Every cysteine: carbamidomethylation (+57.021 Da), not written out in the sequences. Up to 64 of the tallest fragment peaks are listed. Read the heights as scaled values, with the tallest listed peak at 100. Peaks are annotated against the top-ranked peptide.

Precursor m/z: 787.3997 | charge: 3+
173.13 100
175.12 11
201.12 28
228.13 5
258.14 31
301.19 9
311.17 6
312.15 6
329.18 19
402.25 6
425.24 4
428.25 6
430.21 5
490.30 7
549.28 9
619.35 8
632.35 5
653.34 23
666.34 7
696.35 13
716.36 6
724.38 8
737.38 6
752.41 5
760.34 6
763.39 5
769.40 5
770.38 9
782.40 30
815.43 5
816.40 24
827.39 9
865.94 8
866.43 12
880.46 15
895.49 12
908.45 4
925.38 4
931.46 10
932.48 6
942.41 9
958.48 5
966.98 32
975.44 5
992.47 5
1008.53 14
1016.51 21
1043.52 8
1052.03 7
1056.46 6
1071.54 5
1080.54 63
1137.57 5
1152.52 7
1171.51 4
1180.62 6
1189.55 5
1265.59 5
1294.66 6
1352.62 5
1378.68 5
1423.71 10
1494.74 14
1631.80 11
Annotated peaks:
m/z 490.30: y4+
m/z 782.40: y6+ +YE
m/z 895.49: y7+ +I
m/z 1180.62: y10+ +GDL
m/z 1294.66: y11+ +N
m/z 1423.71: y12+ +E
m/z 1494.74: y13+ +A
m/z 1631.80: y14+ +H
m/z 816.40: y14++
m/z 865.94: y15++ +V
m/z 931.46: y16++ +M
m/z 966.98: y17++ +A
m/z 1016.51: y18++ +V
m/z 1052.03: y19++ +A
m/z 1080.54: y20++ +G
m/z 201.12: b2+ +SL
m/z 258.14: b3+ +G
m/z 329.18: b4+ +A
m/z 428.25: b5+ +V
m/z 1352.62: b14+
m/z 1043.52: y19-NH3++
m/z 1071.54: y20-H2O++
m/z 311.17: b4-H2O+
m/z 173.13: a2+
m/z 301.19: a4+
m/z 228.13: int(GAV)
m/z 866.43: y15++ isotope
Ranking:
#1 SLGAVAMVHAENGDLIYENTKK (99%)
Modifications: none; Molecular formula: C102H166N28O34S; Calculated mass: 2359.1842 Da; Error: -2.9 ppm; Backbone bonds with an ion: 15 of 21; Measured neutral mass: 2359.177 Da; Order not fixed by the main ion series: S1-L2, G13-D14, Y17-E18, N19-K22

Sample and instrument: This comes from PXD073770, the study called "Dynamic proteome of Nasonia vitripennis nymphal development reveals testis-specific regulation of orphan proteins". The sample derives from Nasonia vitripennis. The proteins underwent trypsin digestion. Analysis was carried out on Q Exactive HF.